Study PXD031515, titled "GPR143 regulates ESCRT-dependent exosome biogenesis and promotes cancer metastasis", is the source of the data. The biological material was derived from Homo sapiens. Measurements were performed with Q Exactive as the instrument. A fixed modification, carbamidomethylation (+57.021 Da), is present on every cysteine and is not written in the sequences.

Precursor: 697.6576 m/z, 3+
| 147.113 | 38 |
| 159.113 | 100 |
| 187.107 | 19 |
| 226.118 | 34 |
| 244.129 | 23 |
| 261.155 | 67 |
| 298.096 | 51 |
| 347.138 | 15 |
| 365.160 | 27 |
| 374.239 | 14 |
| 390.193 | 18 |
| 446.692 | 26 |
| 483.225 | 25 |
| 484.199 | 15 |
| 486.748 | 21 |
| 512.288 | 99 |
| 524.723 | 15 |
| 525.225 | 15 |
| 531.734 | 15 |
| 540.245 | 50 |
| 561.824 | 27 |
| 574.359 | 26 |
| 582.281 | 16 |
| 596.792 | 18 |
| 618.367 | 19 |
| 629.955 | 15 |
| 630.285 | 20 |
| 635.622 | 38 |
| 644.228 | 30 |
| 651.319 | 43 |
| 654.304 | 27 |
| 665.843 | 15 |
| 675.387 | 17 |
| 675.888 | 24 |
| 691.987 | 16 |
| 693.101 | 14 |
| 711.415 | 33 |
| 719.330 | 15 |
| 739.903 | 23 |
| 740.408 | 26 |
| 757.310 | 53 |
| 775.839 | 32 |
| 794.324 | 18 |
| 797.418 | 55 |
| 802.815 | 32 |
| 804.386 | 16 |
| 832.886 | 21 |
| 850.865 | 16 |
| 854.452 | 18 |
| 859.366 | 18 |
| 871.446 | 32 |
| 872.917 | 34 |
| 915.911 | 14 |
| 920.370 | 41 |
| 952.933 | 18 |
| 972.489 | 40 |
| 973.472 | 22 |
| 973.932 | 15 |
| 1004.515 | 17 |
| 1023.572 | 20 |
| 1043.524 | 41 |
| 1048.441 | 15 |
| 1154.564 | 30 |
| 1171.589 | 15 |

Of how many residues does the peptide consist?
The peptide has 17 residues.

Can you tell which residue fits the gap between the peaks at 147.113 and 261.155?
gap=114.042; residue=asparagine (N); residue mass=114.043

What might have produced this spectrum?
1. SVCHCLYQATCHSLLNK	firm, 99%

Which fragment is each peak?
{"y1": 147.113, "y2": 261.155, "y3": 374.239, "y5": 574.359, "y6": 711.415, "y7": 871.446, "y8": 972.489, "y8^2+": 486.748, "y9": 1043.524, "y10": 1171.589, "y13^2+": 804.386, "y14^2+": 872.917, "y14^3+": 582.281, "y15^2+": 952.933, "y15^3+": 635.622, "b2": 187.107, "b3": 347.138, "b4": 484.199, "b5": 644.228, "b6": 757.310, "b7": 920.370, "b8": 1048.441, "b8^2+": 524.723, "b13^2+": 802.815, "b14^2+": 859.366, "b15^2+": 915.911, "y2-17": 244.129, "y10-17": 1154.564, "b14-17^2+": 850.865, "a2": 159.113, "parent-17^3+": 691.987, "CH internal": 298.096, "b8^2+ M+1": 525.225}